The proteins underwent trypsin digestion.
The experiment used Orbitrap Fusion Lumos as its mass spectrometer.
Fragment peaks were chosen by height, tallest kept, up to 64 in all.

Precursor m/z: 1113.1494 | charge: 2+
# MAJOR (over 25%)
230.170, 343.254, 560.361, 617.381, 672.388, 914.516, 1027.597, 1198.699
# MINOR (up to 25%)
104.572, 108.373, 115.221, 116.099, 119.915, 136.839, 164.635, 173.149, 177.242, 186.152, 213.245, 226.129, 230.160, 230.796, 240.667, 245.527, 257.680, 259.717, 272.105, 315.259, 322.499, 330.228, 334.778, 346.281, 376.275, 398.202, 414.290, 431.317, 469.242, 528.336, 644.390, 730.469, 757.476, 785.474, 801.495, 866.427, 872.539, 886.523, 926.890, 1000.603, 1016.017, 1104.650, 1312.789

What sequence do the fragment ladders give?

At charge 2+, a precursor m/z of 1113.1494 gives a neutral mass of 2224.284 Da.

Reading from the C-terminal end, the y series starts at water plus a proton (19.018):
y1 376.275: +357.257 = K(+229.16)
y3 560.361: +184.086 = a gap, perhaps P + S
y4 617.381: +57.020 = G
y5 730.469: +113.088 = L/I
y6 801.495: +71.026 = A
y7 872.539: +71.044 = A
y8 1000.603: +128.064 = Q
y10 1198.699: +198.096 = a gap, perhaps P + T
Mass difference, last y ion to MH+: 1026.59 = an unassigned stretch

Take a proton (1.007) as the start and read the b series from the N-terminus:
b1 343.254: +342.247 = L/I with the terminal +229.16
b2 414.290: +71.036 = A
b3 528.336: +114.046 = N
b5 672.388: +144.052 = a gap, perhaps G + S
b6 785.474: +113.086 = L/I
b7 914.516: +129.042 = E
b8 1027.597: +113.081 = L/I

These singly charged ions give only part of the sequence: [+229.1629]-LAN[gap 144.052]LEL[gap 198.096]QAALG[gap 184.086]K[+229.1629]. Any L could be I.

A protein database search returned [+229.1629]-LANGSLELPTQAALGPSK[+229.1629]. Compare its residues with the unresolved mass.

GS accounts for the 144.052 gap (calc. 144.053).
PT accounts for the 198.096 gap (calc. 198.100).
PS accounts for the 184.086 gap (calc. 184.085).
Peptide mass: 2224.283 Da (calculated).

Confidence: confident
Labelled peaks:
| m/z | ion |
|---|---|
| 230.170 | intact tag |
| 315.259 | a1+ |
| 343.254 | b1+ |
| 376.275 | y1+ |
| 398.202 | internal PTQA |
| 414.290 | b2+ |
| 469.242 | internal PTQAA |
| 528.336 | b3+ |
| 560.361 | y3+ |
| 617.381 | y4+ |
| 644.390 | a5+ |
| 672.388 | b5+ |
| 730.469 | y5+ |
| 757.476 | a6+ |
| 785.474 | b6+ |
| 801.495 | y6+ |
| 872.539 | y7+ |
| 886.523 | a7+ |
| 914.516 | b7+ |
| 1000.603 | y8+ |
| 1027.597 | b8+ |
| 1104.650 | precursor-NH3++ |
| 1198.699 | y10+ |